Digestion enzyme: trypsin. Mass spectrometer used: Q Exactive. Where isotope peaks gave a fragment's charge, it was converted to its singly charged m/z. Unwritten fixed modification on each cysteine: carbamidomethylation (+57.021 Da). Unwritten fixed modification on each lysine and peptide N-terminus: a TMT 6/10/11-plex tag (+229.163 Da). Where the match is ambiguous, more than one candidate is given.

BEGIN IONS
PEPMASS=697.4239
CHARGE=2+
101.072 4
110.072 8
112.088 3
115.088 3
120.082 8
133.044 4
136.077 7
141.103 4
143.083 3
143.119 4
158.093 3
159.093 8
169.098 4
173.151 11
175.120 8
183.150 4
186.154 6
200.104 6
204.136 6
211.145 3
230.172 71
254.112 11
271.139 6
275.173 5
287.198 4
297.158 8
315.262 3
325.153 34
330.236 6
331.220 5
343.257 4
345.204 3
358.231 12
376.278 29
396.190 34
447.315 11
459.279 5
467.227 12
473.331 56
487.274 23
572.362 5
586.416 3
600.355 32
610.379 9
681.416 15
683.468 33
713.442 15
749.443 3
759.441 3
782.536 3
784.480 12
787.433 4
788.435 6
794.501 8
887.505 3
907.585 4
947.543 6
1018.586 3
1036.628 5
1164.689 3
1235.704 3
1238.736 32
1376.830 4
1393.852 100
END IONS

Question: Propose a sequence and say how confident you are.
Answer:
1. QELIAYAK (confidence 98%)

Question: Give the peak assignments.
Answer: precursor (1393.852), cleaved tag (230.172), b(3) (600.355), y(1) (376.278), b(2) (487.274), b(4) (713.442), y(4) (681.416), b(5) (784.480), b(1) (358.231), y(2) (447.315), y(3) (610.379), y(5) (794.501), Y immonium (136.077), a(1) (330.236), b(6) (947.543), a(3) (572.362), y(7) (1036.628), a(2) (459.279), Q immonium (101.072), y(6) (907.585), b(7) (1018.586)

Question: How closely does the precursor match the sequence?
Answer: We calculate m/z 697.4264, so the error is -3.6 ppm.

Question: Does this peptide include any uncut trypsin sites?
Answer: No site was missed.

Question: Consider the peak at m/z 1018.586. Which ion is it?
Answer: The signal at m/z 1018.586 is annotated b(7): the first 7 residues (QELIAYA), charge 1+.